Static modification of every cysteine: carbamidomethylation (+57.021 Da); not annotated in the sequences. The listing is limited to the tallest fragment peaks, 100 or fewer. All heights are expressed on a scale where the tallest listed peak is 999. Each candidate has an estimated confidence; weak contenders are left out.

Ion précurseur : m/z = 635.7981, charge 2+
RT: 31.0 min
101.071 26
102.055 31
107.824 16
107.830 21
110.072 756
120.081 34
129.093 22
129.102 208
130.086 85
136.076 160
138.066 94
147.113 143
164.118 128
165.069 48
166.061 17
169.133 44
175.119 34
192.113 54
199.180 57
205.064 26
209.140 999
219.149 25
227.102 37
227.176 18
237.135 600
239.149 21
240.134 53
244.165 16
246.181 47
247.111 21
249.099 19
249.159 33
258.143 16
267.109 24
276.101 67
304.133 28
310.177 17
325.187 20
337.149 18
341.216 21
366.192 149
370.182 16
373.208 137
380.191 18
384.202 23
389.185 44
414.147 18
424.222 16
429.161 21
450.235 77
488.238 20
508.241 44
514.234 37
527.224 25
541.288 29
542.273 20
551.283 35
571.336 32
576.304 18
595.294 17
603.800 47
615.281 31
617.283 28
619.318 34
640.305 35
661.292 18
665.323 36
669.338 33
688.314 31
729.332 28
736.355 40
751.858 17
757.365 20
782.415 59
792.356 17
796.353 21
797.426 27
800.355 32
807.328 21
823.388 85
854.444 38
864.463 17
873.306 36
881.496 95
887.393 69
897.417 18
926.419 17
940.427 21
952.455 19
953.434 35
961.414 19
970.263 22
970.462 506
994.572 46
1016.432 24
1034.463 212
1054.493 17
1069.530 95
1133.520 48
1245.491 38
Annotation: 147.11 (y1 +K), 310.18 (y2 +Y), 514.23 (y4 +M(+15.99)G), 615.28 (y5 +T), 729.33 (y6 +N), 800.36 (y7 +A), 887.39 (y8 +S), 1034.46 (y9 +F), 1133.52 (y10 +V), 237.14 (b2 +HV), 384.20 (b3 +F), 542.27 (b5 +SA), 757.37 (b7 +NT), 961.41 (b9 +M(+15.99)G), 129.10 (y1-H2O), 130.09 (y1-NH3), 450.24 (y4-CH4SO), 551.28 (y5-CH4SO), 665.32 (y6-CH4SO), 970.46 (y9-CH4SO), 1069.53 (y10-CH4SO), 366.19 (b3-H2O), 370.18 (b7-H2O++), 897.42 (b9-CH4SO), 209.14 (a2), 603.80 (prec-CH4SO++), 205.06 (internal-M(+15.99)G), 110.07 (H immonium), 120.08 (F immonium), 136.08 (Y immonium)
Ranking:
#1 HVFSANTM(+15.99)GYK (high, 99%)
Modifications: oxidation on M8 | Theoretical neutral mass: 1269.5812 Da | Share of listed intensity explained: 65% | Bonds covered: 9 of 10 | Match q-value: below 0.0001 | Residues whose order the peaks leave open: M8-G9

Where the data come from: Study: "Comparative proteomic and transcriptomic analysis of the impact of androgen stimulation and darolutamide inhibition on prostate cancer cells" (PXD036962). Species of origin: Homo sapiens. Recorded for this sample: strain: VCaP; material: prostate cancer cell line. Digestion enzyme: trypsin. Instrument: Q Exactive Plus (fragmentation by HCD).